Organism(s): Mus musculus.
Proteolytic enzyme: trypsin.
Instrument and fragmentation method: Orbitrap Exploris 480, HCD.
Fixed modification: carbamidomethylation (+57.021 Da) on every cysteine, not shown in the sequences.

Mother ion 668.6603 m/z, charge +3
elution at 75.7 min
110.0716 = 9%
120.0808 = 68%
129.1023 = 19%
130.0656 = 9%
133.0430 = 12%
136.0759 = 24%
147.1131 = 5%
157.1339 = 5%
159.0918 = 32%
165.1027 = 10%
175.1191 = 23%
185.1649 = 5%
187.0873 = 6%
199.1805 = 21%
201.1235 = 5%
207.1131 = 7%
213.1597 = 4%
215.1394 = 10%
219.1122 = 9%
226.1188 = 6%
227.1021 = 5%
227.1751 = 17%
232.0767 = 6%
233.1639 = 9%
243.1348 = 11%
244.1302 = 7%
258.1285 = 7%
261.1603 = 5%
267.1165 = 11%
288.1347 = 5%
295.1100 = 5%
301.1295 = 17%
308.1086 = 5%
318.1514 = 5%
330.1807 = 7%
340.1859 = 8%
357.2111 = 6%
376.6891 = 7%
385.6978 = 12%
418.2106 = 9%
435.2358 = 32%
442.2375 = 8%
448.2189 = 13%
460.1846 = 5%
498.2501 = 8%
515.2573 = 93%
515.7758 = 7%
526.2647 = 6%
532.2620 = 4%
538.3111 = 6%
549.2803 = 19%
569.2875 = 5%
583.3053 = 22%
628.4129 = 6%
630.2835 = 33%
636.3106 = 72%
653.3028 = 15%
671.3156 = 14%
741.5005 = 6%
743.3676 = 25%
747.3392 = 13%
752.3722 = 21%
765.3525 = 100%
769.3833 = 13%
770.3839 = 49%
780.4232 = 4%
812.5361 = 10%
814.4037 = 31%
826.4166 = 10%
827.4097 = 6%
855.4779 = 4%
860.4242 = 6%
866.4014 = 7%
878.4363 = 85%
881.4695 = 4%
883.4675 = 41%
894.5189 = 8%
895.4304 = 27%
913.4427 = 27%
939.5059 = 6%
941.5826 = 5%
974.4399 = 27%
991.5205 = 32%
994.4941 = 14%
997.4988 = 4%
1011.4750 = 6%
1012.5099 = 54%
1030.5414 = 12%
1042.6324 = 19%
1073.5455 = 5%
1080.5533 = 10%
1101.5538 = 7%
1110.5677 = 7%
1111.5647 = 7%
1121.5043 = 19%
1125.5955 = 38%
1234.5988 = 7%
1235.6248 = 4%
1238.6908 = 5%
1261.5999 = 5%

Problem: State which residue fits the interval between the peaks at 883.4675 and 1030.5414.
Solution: They sit 147.0739 apart, and that matches phenylalanine (F) (residue mass 147.0684).

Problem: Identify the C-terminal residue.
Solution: That is arginine (R).

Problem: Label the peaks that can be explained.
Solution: 110.07 = Imm-H, 120.08 = Imm-F, 133.04 = Imm-C(cam), 136.08 = Imm-Y, 175.12 = y1, 301.13 = b2, 376.69 = b7-H2O^2+, 385.70 = b7^2+, 442.24 = b8^2+, 460.18 = int(CALD), 515.26 = y4, 515.78 = b9^2+, 630.28 = y5, 653.30 = b6-H2O, 671.32 = b6, 743.37 = y6, 752.37 = b7-H2O, 770.38 = b7, 814.40 = y7, 855.48 = a8, 883.47 = b8, 974.44 = y8, 1030.54 = b9, 1121.50 = y9, 1234.60 = y10, 1261.60 = b11

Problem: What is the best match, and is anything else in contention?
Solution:
* HYPVSSVIFCALDPQDR - almost certain, 99%
Probable co-eluting peptide: KDPELWGSVLLESNPYR (3+, m/z 668.35): 244.13 = b2, 435.24 = y3, 549.28 = y4, 583.31 = b5, 636.31 = y5, 765.35 = y6, 769.38 = b6, 878.44 = y7, 913.44 = b8, 991.52 = y8, 1012.51 = b9, 1125.60 = b10